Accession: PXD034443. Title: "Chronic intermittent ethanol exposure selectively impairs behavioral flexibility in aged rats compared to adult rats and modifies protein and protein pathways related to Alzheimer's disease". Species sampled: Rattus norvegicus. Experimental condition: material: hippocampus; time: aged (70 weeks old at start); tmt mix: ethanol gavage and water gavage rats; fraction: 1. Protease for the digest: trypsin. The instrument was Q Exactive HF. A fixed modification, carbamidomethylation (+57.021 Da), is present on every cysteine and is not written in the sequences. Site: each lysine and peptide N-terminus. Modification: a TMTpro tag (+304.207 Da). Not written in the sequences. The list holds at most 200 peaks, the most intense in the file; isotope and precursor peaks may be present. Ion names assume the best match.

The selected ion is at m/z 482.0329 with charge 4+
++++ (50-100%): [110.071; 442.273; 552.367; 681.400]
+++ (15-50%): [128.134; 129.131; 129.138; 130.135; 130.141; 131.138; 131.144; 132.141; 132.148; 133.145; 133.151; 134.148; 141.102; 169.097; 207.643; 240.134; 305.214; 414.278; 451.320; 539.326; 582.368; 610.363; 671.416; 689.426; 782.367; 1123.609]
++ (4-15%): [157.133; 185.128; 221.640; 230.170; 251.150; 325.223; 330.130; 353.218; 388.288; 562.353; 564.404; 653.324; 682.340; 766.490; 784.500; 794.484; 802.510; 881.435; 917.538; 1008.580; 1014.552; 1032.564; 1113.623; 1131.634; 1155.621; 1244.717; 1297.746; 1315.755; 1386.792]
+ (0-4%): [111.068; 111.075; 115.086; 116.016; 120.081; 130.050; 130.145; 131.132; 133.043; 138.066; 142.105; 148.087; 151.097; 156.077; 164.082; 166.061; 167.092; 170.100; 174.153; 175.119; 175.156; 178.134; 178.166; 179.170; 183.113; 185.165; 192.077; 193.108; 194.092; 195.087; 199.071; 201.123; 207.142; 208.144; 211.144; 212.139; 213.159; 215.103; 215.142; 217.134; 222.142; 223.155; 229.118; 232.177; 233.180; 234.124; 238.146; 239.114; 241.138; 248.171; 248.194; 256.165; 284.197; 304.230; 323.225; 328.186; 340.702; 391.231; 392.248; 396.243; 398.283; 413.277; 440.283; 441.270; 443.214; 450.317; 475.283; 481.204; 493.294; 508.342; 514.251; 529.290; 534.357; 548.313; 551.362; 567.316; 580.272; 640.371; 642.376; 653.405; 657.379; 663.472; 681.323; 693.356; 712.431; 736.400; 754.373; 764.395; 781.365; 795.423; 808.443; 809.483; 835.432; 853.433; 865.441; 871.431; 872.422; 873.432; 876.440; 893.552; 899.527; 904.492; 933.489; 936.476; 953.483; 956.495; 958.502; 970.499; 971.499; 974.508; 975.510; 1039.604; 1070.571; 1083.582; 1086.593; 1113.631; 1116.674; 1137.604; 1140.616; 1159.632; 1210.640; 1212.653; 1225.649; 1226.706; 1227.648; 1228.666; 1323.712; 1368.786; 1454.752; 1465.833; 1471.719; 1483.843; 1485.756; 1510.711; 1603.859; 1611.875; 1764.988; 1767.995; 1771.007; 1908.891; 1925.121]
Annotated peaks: 451.320 is y1 +K; 552.367 is y2 +T; 689.426 is y3 +H; 802.510 is y4 +L; 917.538 is y5 +D; 1032.564 is y6 +D; 1131.634 is y7 +V; 1244.717 is y8 +I; 1315.755 is y9 +A; 1386.792 is y10 +A; 1483.843 is y11 +P; 442.273 is b1 +H; 221.640 is b1++; 539.326 is b2 +P; 610.363 is b3 +A; 681.400 is b4 +A; 794.484 is b5 +I; 893.552 is b6 +V; 1008.580 is b7 +D; 1123.609 is b8 +D; 534.357 is y2-H2O; 671.416 is y3-H2O; 784.500 is y4-H2O; 899.527 is y5-H2O; 1014.552 is y6-H2O; 1113.623 is y7-H2O; 1226.706 is y8-H2O; 1297.746 is y9-H2O; 1368.786 is y10-H2O; 1465.833 is y11-H2O; 414.278 is a1; 582.368 is a3; 653.405 is a4; 766.490 is a5; 642.376 is parent+++; 1925.121 is parent; 141.102 is PA-CO internal; 157.133 is AI-CO internal; 169.097 is PA internal; 185.128 is AI internal; 185.165 is IV-CO internal; 201.123 is DL-CO internal; 213.159 is IV internal; 215.103 is VD internal; 223.155 is LH-CO internal; 229.118 is DL internal; 239.114 is HT internal; 240.134 is PAA internal; 251.150 is LH internal; 256.165 is AAI internal; 284.197 is AIV internal; 328.186 is IVD internal; 330.130 is VDD internal; 353.218 is PAAI internal; 443.214 is IVDD internal; 481.204 is DDLH internal; 567.316 is PAAIVD internal; 110.071 is immonium H; 305.214 is cleaved tag; 128.134 is reporter ion; 129.131 is reporter ion; 129.138 is reporter ion; 130.135 is reporter ion; 130.141 is reporter ion; 130.145 is reporter ion; 131.132 is reporter ion; 131.138 is reporter ion; 131.144 is reporter ion; 132.141 is reporter ion; 132.148 is reporter ion; 133.145 is reporter ion; 133.151 is reporter ion; 134.148 is reporter ion; 111.075 is immonium H isotope; 142.105 is PA-CO internal isotope; 170.100 is PA internal isotope; 222.142 is b1++ isotope; 241.138 is PAA internal isotope
Call: HPAAIVDDLHTK
ID confidence: 99%
Chemical formula: C74[13C]14H143N19[15N]4O24; Cleavages seen: 11 of 11; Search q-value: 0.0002; From protein: Bridge-like lipid transfer protein family member 1 (Bltp1, F1LVK0); Protein positions: 1652-1663; Taxon: Rattus norvegicus; Precursor neutral mass: 1924.102 Da; Order taken from the database: none